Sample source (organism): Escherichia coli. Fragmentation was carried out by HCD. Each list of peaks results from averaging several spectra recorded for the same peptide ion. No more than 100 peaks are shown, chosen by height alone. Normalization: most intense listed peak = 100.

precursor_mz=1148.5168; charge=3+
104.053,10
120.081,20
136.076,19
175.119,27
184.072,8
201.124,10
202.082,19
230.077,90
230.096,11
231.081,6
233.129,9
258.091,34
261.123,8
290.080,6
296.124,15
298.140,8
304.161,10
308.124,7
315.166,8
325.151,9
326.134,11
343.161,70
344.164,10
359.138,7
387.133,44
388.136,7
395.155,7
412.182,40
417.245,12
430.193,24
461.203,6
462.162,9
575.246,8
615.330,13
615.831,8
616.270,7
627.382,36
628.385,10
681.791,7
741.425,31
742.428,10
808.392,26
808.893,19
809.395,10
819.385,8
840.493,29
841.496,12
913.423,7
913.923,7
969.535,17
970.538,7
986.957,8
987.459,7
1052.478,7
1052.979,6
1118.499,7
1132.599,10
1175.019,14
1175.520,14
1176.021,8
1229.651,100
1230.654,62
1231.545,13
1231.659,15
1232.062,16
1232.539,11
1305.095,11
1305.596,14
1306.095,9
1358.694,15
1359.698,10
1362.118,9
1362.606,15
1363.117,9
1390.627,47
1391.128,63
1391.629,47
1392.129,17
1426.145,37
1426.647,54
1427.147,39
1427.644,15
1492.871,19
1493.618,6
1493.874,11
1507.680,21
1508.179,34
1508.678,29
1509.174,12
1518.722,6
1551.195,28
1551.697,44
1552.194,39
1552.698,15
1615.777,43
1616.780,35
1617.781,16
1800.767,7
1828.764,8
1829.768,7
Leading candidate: NDLSYAGNFLNMMFSTPC[+57.0215]EPYEVNPILER plus a sodium ion in place of a proton (+21.982 Da), site not determined (0.99)
Protein: Citrate synthase (gltA, P0ABH7)
Position in protein: 190-218
Marked peaks:
  104.053 imm M
  120.081 imm F
  136.076 imm Y
  175.119 y1
  201.124 int(LS)
  202.082 a2
  230.077 b2
  230.096 int(PC[+57.0215]-CO)
  231.081 b2 13C
  233.129 int(PY-CO)
  258.091 int(PC[+57.0215])
  261.123 int(PY)
  304.161 y2
  315.166 a3
  325.151 b3-H2O
  326.134 b3-NH3
  343.161 b3
  344.164 b3 13C
  359.138 int(TPC[+57.0215])
  412.182 b4-H2O
  417.245 y3
  430.193 b4
  575.246 b5-H2O
  615.330 y10++
  615.831 y10++ 13C
  627.382 y5
  628.385 y5 13C
  741.425 y6
  742.428 y6 13C
  819.385 y13++
  840.493 y7
  841.496 y7 13C
  913.423 y15++
  913.923 y15++ 13C
  969.535 y8
  970.538 y8 13C
  986.957 y16++
  987.459 y16++ 13C
  1052.478 y17++
  1052.979 y17++ 13C
  1132.599 y9
  1175.019 y19++
  1175.520 y19++ 13C
  1176.021 y19++ 13C2
  1229.651 y10
  1230.654 y10 13C
  1231.659 y10 13C2
  1305.095 y21++
  1305.596 y21++ 13C
  1306.095 y21++ 13C2
  1362.118 y22++
  1362.606 y22++ 13C
  1363.117 y22++ 13C2
  1390.627 y23++
  1391.128 y23++ 13C
  1391.629 y23++ 13C2
  1392.129 y23++ 13C3
  1426.145 y24++
  1426.647 y24++ 13C
  1427.147 y24++ 13C2
  1427.644 y24++ 13C3
  1507.680 y25++
  1508.179 y25++ 13C
  1508.678 y25++ 13C2
  1509.174 y25++ 13C3
  1551.195 y26++
  1551.697 y26++ 13C
  1552.194 y26++ 13C2
  1552.698 y26++ 13C3